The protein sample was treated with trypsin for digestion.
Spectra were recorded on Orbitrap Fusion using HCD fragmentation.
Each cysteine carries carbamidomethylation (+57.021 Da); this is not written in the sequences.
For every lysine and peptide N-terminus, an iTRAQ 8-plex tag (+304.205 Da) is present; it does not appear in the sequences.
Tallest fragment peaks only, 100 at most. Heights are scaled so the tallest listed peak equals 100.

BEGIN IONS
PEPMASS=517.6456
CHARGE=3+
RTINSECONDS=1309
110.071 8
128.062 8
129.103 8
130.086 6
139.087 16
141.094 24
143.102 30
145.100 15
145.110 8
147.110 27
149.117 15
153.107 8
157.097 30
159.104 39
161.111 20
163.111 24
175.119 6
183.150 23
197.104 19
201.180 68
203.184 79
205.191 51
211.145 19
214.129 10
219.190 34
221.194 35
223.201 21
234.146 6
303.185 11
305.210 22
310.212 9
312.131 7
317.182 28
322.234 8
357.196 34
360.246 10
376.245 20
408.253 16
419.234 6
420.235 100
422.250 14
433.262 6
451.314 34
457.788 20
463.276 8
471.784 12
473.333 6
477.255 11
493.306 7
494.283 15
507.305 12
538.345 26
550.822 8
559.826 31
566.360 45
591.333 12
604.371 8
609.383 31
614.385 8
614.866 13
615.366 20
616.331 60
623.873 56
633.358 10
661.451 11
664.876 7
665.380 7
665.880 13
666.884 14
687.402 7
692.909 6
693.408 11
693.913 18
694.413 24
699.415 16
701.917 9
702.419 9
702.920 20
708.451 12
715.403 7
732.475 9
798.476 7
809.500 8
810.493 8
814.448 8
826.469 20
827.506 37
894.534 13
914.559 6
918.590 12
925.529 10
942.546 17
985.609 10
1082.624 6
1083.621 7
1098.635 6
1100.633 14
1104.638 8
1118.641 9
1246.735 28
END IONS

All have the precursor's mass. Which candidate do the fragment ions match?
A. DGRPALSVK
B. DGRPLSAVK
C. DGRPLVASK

C
b and y ions matched: 9 for A, 11 for B and 15 for C.

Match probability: 90%
Assignments:
* 451.314 = y1
* 538.345 = y2
* 609.383 = y3
* 708.451 = y4
* 918.590 = y6
* 566.360 = y8++
* 420.235 = b1
* 477.255 = b2
* 633.358 = b3
* 317.182 = b3++
* 422.250 = b5++
* 942.546 = b6
* 471.784 = b6++
* 507.305 = b7++
* 1100.633 = b8
* 550.822 = b8++
* 616.331 = b3-NH3
* 357.196 = b4-NH3++
* 826.469 = b5-NH3
* 925.529 = b6-NH3
* 463.276 = b6-NH3++
* 1082.624 = b8-H2O
* 1083.621 = b8-NH3
* 310.212 = int(PLV)
* 305.210 = whole tag